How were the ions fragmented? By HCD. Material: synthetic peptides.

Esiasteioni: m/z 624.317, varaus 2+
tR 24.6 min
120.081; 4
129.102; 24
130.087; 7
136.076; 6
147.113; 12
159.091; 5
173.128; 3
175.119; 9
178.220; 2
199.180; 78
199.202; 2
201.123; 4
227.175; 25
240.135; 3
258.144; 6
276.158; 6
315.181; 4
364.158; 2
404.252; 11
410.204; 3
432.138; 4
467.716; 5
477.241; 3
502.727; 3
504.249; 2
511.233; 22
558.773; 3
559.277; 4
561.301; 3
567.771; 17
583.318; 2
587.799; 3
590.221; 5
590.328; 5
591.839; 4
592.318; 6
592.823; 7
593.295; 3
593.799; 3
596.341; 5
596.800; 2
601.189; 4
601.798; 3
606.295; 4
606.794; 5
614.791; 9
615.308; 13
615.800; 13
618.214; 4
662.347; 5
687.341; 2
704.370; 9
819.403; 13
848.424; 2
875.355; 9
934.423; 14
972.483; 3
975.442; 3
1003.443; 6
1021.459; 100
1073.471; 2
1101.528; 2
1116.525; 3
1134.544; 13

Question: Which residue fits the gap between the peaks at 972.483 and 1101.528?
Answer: For a gap of 129.045, the match is glutamate (E), with residue mass 129.043.

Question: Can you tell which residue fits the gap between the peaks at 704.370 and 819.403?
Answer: A residue mass of 115.027, that of aspartate (D), matches the observed gap of 115.033.

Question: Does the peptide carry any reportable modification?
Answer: No reportable modification.

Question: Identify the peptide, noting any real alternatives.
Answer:
1) LLSDDNWKEK [99%]

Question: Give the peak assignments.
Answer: y1+ at 147.113, y2+ at 276.158, y3+ at 404.252, y4+ at 590.328, y5+ at 704.370, y6+ at 819.403, y6++ at 410.204, y7+ at 934.423, y7++ at 467.716, y8+ at 1021.459, y8++ at 511.233, y9+ at 1134.544, y9++ at 567.771, b2+ at 227.175, b8+ at 972.483, b9+ at 1101.528, y1-H2O+ at 129.102, y1-NH3+ at 130.087, y2-H2O+ at 258.144, y5-NH3+ at 687.341, y8-H2O+ at 1003.443, y8-NH3++ at 502.727, y9-H2O+ at 1116.525, y9-H2O++ at 558.773, a2+ at 199.180, prec-H2O++ at 615.308, prec-NH3++ at 615.800, int LS-CO at 173.128, int LS at 201.123, int WK at 315.181, int SDDN at 432.138, immonium W at 159.091, y9-H2O++ 13C at 559.277